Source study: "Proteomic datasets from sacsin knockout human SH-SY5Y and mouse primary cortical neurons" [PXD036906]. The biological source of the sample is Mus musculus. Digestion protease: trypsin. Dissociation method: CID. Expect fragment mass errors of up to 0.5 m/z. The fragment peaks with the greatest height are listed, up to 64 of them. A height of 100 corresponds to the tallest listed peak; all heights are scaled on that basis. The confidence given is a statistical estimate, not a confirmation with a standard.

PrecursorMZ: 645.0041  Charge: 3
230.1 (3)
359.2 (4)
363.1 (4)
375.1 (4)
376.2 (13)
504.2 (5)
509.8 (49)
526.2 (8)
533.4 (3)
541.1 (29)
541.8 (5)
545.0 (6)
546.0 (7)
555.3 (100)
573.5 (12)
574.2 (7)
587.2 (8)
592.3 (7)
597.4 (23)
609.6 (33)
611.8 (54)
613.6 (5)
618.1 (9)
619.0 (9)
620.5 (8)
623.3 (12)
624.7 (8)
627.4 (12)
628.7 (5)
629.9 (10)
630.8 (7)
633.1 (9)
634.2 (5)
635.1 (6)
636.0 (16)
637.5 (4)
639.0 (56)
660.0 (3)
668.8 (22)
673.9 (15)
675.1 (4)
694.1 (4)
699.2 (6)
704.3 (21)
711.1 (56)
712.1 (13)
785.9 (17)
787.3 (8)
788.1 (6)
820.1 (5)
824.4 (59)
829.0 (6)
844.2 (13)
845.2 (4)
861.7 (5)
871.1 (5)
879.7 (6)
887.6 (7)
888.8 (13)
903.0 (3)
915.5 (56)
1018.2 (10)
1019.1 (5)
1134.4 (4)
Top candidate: (tmt)-EVESIGAH(cam)LNAYSTR
How sure: 90%
Competing matches: -
Modified residues: a TMT 6/10/11-plex tag on the N-terminus and carbamidomethylation on H8; Chemical formula: C80[13C]4H134N23[15N]O28; Calculated monoisotopic mass: 1931.9904 Da; Error: +0.0 ppm; Bond coverage: 11 of 14; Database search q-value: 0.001; Protein match: Cytochrome b-c1 complex subunit 1, mitochondrial (Uqcrc1, Q9CZ13); Protein's organism: Mus musculus; Order not fixed by the main ion series: E1-E3, S13-T14
Assignments:
230.1 (3) = unassigned
359.2 (4) = unassigned
363.1 (4) = y(3)
375.1 (4) = unassigned
376.2 (13) = unassigned
504.2 (5) = unassigned
509.8 (49) = y(8)++
526.2 (8) = y(4)
533.4 (3) = unassigned
541.1 (29) = unassigned
541.8 (5) = unassigned
545.0 (6) = y(9)++
546.0 (7) = unassigned
555.3 (100) = b(8)++
573.5 (12) = y(10)++
574.2 (7) = unassigned
587.2 (8) = b(3)
592.3 (7) = unassigned
597.4 (23) = unassigned
609.6 (33) = unassigned
611.8 (54) = b(9)++
613.6 (5) = unassigned
618.1 (9) = unassigned
619.0 (9) = unassigned
620.5 (8) = unassigned
623.3 (12) = unassigned
624.7 (8) = unassigned
627.4 (12) = unassigned
628.7 (5) = unassigned
629.9 (10) = y(11)++
630.8 (7) = unassigned
633.1 (9) = unassigned
634.2 (5) = unassigned
635.1 (6) = unassigned
636.0 (16) = unassigned
637.5 (4) = unassigned
639.0 (56) = precursor-H2O+++
660.0 (3) = unassigned
668.8 (22) = b(10)++
673.9 (15) = y(12)++
675.1 (4) = unassigned
694.1 (4) = y(6)-NH3
699.2 (6) = unassigned
704.3 (21) = b(11)++
711.1 (56) = y(6)
712.1 (13) = y(6) isotope
785.9 (17) = b(12)++
787.3 (8) = b(5)
788.1 (6) = unassigned
820.1 (5) = unassigned
824.4 (59) = y(7)
829.0 (6) = unassigned
844.2 (13) = b(6)
845.2 (4) = b(6) isotope
861.7 (5) = unassigned
871.1 (5) = unassigned
879.7 (6) = b(14)++
887.6 (7) = unassigned
888.8 (13) = unassigned
903.0 (3) = unassigned
915.5 (56) = b(7)
1018.2 (10) = y(8)
1019.1 (5) = y(8) isotope
1134.4 (4) = unassigned